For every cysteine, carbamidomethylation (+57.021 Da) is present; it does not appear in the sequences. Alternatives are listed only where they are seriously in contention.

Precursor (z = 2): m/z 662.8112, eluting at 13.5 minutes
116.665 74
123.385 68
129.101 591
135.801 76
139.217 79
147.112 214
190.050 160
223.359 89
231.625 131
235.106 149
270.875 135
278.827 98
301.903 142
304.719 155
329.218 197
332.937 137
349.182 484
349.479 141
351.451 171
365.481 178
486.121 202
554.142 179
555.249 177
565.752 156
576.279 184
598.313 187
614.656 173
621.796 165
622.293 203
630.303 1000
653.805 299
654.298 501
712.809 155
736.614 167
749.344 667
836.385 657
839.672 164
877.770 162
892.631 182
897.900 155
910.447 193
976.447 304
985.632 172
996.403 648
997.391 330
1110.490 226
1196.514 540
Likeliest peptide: KSICSPSTDSSR - 0.99
Elemental formula: C51H89N17O22S
Calculated mass: 1323.6089 Da
Matched intensity: 40%
Annotation:
116.665 74 <n/a>
123.385 68 <n/a>
129.101 591 <n/a>
135.801 76 <n/a>
139.217 79 <n/a>
147.112 214 <n/a>
190.050 160 <n/a>
223.359 89 <n/a>
231.625 131 <n/a>
235.106 149 <n/a>
270.875 135 <n/a>
278.827 98 <n/a>
301.903 142 <n/a>
304.719 155 <n/a>
329.218 197 <b3>
332.937 137 <n/a>
349.182 484 <y3>
349.479 141 <n/a>
351.451 171 <n/a>
365.481 178 <n/a>
486.121 202 <n/a>
554.142 179 <n/a>
555.249 177 <y10++>
565.752 156 <n/a>
576.279 184 <b5>
598.313 187 <n/a>
614.656 173 <n/a>
621.796 165 <n/a>
622.293 203 <n/a>
630.303 1000 <n/a>
653.805 299 <precursor-H2O++>
654.298 501 <precursor-NH3++>
712.809 155 <n/a>
736.614 167 <n/a>
749.344 667 <y7>
836.385 657 <y8>
839.672 164 <n/a>
877.770 162 <n/a>
892.631 182 <n/a>
897.900 155 <n/a>
910.447 193 <n/a>
976.447 304 <b9>
985.632 172 <n/a>
996.403 648 <y9>
997.391 330 <n/a>
1110.490 226 <n/a>
1196.514 540 <y11>

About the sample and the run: Recorded for this sample: run type: standard. Tandem mass spectra were obtained by HCD. Material: synthetic peptides.